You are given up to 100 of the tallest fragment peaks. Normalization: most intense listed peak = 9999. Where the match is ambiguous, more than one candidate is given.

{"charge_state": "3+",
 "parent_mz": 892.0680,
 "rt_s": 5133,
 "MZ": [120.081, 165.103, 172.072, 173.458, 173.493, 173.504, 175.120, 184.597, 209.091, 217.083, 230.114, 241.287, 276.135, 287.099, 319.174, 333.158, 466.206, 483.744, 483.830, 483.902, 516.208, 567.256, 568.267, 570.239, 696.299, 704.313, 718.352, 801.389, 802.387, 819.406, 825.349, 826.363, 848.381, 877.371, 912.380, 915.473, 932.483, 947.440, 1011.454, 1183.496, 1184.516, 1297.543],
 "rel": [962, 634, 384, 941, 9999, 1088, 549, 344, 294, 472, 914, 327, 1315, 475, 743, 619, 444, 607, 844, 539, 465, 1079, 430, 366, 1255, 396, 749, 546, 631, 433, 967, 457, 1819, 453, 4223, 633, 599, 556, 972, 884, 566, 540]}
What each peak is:
175.120 → y1 +R
319.174 → y3 +GS
466.206 → y4 +M[Oxidation]
567.256 → y5 +T
696.299 → y6 +E
825.349 → y7 +E
912.380 → y8 +S
1011.454 → y9 +V
1183.496 → y11 +GD
1297.543 → y12 +N
276.135 → b2 +FQ
333.158 → b3 +G
718.352 → b7
819.406 → b8 +T
932.483 → b9 +L
848.381 → y8-CH4SO
801.389 → b8-H2O
802.387 → b8-NH3
915.473 → b9-NH3
172.072 → internal NG
217.083 → internal SE
230.114 → internal TQ
287.099 → internal NGD
120.081 → immonium F
ID: FQGASNLTLSETQNGDVSEETM[Oxidation]GSR (confidence 99%)
Mods: oxidation on M22; Calculated monoisotopic mass: 2673.1824 Da; Bond coverage: 15 of 24; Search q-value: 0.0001; Protein's organism: Homo sapiens; Precursor neutral mass: 2673.182 Da

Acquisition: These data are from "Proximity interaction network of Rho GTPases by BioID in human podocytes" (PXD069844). The specimen is from Homo sapiens. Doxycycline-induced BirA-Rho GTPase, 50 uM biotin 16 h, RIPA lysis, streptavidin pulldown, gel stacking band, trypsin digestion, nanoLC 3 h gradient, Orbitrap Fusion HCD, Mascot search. Experimental condition: material: immortalized podocytes, streptavidin pulldown; treatment: BioID bait Cdc42; genotype: wild type. Digest: trypsin. The instrument in this experiment was Orbitrap Fusion.